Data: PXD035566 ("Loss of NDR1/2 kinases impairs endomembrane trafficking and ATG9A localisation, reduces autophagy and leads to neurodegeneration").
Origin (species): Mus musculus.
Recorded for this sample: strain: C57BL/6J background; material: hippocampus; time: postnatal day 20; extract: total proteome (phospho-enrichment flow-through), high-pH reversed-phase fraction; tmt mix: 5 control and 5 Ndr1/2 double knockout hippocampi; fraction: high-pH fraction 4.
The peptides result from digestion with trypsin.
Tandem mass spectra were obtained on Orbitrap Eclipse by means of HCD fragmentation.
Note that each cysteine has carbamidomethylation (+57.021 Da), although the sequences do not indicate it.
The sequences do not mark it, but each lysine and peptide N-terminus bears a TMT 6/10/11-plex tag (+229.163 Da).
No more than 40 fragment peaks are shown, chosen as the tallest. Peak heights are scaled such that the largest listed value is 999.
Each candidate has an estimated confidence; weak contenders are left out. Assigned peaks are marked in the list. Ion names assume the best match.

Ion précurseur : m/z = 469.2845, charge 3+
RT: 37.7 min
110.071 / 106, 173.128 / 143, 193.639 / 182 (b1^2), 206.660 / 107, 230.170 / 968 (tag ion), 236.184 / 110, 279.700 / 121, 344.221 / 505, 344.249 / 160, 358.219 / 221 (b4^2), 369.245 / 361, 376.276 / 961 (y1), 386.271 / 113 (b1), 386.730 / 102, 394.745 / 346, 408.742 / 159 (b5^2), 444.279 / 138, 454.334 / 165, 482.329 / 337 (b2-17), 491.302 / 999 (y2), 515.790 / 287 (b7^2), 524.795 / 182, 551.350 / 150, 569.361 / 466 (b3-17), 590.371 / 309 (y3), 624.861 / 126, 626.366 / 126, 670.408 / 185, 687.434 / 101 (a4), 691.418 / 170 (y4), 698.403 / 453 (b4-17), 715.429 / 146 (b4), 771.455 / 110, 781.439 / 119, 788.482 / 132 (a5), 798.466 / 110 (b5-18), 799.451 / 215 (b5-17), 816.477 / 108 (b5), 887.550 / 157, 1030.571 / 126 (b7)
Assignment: RLSETVDK
Match probability: 99%
Formula: C55[13C]8H110N14[15N]2O19
Mass error: -1.8 ppm
Organism: Mus musculus
Precursor neutral mass: 1404.832 Da
Order not fixed by the main ion series: L2-E4